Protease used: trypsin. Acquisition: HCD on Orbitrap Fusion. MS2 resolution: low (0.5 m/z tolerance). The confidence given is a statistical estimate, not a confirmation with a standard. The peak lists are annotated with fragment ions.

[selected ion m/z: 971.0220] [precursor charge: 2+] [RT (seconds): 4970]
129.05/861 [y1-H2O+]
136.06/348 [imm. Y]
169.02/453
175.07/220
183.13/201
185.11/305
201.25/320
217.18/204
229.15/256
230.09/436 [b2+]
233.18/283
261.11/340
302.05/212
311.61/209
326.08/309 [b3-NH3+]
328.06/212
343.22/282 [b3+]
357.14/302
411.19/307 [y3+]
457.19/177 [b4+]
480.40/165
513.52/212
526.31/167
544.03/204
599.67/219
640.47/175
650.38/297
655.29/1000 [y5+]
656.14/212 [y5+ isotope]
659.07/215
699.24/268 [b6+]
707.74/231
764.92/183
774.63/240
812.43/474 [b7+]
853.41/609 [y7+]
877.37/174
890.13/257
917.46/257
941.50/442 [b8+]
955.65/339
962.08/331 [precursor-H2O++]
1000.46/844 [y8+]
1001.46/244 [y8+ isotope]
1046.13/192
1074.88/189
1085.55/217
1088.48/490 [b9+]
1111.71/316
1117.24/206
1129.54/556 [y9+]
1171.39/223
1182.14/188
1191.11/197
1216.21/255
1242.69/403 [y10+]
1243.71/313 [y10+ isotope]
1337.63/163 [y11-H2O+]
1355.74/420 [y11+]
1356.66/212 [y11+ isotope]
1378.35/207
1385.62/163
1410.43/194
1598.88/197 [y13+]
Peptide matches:
  TKLNELLEFPTPFTYK - near certain
Chemical formula: C93H141N19O26 | Calculated mass: 1940.0295 Da | Precursor mass error: -0.0 ppm | Share of listed intensity explained: 51% | Cleavages seen: 10 of 15 | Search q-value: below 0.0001 | Stretches of unproven order: T1-K2, P10-T11, P12-F13, T14-K16